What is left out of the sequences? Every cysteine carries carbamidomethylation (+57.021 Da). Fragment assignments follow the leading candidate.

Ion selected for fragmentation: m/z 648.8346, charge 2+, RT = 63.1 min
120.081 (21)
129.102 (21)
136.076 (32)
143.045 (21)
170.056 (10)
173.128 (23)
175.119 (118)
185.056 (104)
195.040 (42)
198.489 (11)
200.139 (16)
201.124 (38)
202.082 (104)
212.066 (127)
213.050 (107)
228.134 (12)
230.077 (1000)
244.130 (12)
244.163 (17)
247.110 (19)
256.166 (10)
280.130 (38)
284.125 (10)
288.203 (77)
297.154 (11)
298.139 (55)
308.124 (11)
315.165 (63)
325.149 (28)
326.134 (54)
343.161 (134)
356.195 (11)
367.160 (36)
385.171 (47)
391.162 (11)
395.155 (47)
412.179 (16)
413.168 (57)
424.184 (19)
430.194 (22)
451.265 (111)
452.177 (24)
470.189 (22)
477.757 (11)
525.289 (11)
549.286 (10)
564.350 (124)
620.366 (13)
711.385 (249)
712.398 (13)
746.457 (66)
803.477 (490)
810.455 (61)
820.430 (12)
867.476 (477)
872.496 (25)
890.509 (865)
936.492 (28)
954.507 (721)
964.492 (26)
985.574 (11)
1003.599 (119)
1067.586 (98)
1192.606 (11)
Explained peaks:
* 175.119 = y1
* 288.203 = y2
* 451.265 = y3
* 564.350 = y4
* 711.385 = y5
* 356.195 = y5++
* 810.455 = y6
* 867.476 = y7
* 954.507 = y8
* 477.757 = y8++
* 1067.586 = y9
* 230.077 = b2
* 343.161 = b3
* 430.194 = b4
* 746.457 = y6-CH4SO
* 803.477 = y7-CH4SO
* 890.509 = y8-CH4SO
* 936.492 = y8-H2O
* 1003.599 = y9-CH4SO
* 525.289 = y9-H2O++
* 212.066 = b2-H2O
* 213.050 = b2-NH3
* 325.149 = b3-H2O
* 326.134 = b3-NH3
* 412.179 = b4-H2O
* 413.168 = b4-NH3
* 470.189 = b5-NH3
* 202.082 = a2
* 315.165 = a3
* 173.128 = int(LS-CO)
* 200.139 = int(NL-CO)
* 201.124 = int(LS)
* 228.134 = int(NL)
* 244.130 = int(SGV)
* 247.110 = int(VM(ox))
* 391.162 = int(SGVM(ox))
* 136.076 = immonium Y
Ranking:
* DNLSGVM(ox)LYLR (confidence 99%)
Mods: oxidation on M7
Formula: C56H93N15O18S
Bond coverage: 9 of 10
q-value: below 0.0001
From protein: Exportin-T (SMACR_02296, A0A8S8ZLK7)
Position in protein: 146-156
Protein's organism: Sordaria macrospora

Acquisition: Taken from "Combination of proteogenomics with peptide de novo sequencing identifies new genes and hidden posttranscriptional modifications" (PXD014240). The origin of the sample is Sordaria macrospora. Conditions of this sample: strain: R19027 (wild type); genotype: wild type; genome: PRJNA391581; material: mycelium; time: 7 days; medium: BMM liquid medium; method: trypsin digestion, pH 8. Protein digestion was performed with trypsin.